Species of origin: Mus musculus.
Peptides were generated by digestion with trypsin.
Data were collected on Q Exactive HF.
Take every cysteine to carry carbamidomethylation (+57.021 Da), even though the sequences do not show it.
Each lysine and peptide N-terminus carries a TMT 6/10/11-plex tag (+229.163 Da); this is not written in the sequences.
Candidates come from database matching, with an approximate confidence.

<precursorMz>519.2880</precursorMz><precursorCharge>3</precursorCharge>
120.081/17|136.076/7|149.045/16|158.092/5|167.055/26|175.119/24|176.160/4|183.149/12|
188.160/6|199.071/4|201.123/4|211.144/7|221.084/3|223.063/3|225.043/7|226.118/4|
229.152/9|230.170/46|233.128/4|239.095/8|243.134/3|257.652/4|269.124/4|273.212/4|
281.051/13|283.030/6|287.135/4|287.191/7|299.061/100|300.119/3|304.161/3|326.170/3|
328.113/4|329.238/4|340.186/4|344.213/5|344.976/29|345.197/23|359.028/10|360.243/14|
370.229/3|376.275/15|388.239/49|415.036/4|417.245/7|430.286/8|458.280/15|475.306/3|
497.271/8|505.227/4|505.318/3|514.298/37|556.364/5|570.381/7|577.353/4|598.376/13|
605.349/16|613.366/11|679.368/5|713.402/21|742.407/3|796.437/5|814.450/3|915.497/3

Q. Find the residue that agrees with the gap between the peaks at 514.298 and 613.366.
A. A difference of 99.068 is observed; it matches valine (V), residue mass 99.068.

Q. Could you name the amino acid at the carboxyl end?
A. That is arginine (R).

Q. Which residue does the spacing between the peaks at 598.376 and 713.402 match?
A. The residue matching the gap of 115.026 is aspartate (D), residue mass 115.027.

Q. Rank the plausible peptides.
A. GTPLDTEVPLER (prob. 99%)

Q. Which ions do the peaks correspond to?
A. 388.239 b2; 230.170 intact tag; 514.298 y4; 175.119 y1; 713.402 b5; 360.243 a2; 598.376 b4; 613.366 y5; 497.271 y4-NH3; 417.245 y3; 570.381 a4; 287.191 b1; 158.092 y1-NH3; 796.437 b6-H2O; 287.135 y2-NH3; 257.652 y4²⁺; 340.186 int PLE; 370.229 b2-H2O; 304.161 y2; 814.450 b6; 742.407 y6; 326.170 int PLD

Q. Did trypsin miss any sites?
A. Zero missed sites.

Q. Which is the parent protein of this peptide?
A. Pyruvate carboxylase, mitochondrial (Pc, Q05920), residues 819 to 830; it is shared, with other genes numbering 1.

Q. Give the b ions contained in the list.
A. b1, b2, b4, b5 and b6.